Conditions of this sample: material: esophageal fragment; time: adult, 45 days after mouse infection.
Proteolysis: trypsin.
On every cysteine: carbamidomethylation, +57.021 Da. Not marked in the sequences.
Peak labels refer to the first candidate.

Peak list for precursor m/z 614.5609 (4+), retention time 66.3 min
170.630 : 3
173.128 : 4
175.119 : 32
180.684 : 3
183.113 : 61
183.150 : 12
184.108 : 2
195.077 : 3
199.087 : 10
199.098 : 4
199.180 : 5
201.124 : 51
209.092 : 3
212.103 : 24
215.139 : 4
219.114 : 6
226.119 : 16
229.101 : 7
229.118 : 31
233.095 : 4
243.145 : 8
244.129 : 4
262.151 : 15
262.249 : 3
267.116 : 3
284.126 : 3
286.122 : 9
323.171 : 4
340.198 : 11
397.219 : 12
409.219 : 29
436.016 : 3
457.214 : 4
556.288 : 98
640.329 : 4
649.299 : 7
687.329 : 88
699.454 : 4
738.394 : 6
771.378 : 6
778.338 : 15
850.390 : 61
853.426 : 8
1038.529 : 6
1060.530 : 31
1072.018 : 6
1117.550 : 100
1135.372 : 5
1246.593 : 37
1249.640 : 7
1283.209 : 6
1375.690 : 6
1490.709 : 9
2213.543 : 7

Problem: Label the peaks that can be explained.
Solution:
175.119	y1
184.108	int. PN-CO
201.124	a2
212.103	int. PN
229.101	int. PM
229.118	b2
243.145	int. NK
244.129	int. DK
262.151	y2
284.126	int. EGP
286.122	int. GPM
340.198	int. PNK
397.219	int. PNKG
409.219	y3
457.214	int. PMID
556.288	y4
687.329	y5
850.390	y6
853.426	b8
1060.530	y8
1117.550	y9
1246.593	y10

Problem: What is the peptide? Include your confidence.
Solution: LDPNKGPMIDKEGPIYMFFSR
Conf.: 99%